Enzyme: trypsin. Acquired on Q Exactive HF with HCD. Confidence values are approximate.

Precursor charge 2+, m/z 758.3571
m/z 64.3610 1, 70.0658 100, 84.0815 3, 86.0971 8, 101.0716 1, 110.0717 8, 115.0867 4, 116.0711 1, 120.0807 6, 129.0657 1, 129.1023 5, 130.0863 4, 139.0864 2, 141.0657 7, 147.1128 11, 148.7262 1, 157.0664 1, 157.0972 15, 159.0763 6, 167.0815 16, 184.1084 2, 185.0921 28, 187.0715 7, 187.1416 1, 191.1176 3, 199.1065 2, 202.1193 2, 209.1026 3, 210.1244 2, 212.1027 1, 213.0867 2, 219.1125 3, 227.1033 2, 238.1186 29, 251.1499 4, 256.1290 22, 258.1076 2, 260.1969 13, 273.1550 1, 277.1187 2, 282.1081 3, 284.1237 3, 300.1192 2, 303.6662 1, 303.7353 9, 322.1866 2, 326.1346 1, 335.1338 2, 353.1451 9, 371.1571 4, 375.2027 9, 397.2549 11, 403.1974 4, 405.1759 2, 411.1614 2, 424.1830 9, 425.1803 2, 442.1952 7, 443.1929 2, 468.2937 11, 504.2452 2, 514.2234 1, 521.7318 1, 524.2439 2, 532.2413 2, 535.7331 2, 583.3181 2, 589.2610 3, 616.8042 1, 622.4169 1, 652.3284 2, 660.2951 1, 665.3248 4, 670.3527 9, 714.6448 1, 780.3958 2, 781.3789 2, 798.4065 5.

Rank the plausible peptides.
ADPSAFEQSDAHLK
P(correct): 99%

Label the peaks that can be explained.
70.0658 (P immonium), 84.0815 (K-NH3 immonium), 86.0971 (L/I immonium), 101.0716 (Q immonium), 110.0717 (H immonium), 120.0807 (F immonium), 129.1023 (y1-H2O), 130.0863 (y1-NH3), 147.1128 (y1), 157.0972 (internal-PS-CO), 159.0763 (a2), 167.0815 (internal-PS-H2O), 185.0921 (internal-PS), 187.0715 (b2), 191.1176 (internal-AF-CO), 209.1026 (internal-AH), 213.0867 (internal-DP), 219.1125 (internal-AF), 251.1499 (internal-HL), 256.1290 (a3), 258.1076 (internal-EQ), 260.1969 (y2), 277.1187 (internal-FE), 282.1081 (internal-DPS-H2O), 284.1237 (b3), 300.1192 (internal-DPS), 322.1866 (internal-AHL), 353.1451 (b4-H2O), 371.1571 (b4), 397.2549 (y3), 403.1974 (internal-PSAF), 405.1759 (internal-FEQ), 411.1614 (internal-SDAH), 424.1830 (b5-H2O), 442.1952 (b5), 468.2937 (y4), 532.2413 (internal-PSAFE), 583.3181 (y5), 589.2610 (b6), 616.8042 (y11++), 660.2951 (internal-PSAFEQ), 665.3248 (y12++), 670.3527 (y6), 780.3958 (y7-H2O), 781.3789 (y7-NH3), 798.4065 (y7)

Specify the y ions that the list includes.
y1, y2, y3, y4, y5, y6, y7, y11 and y12.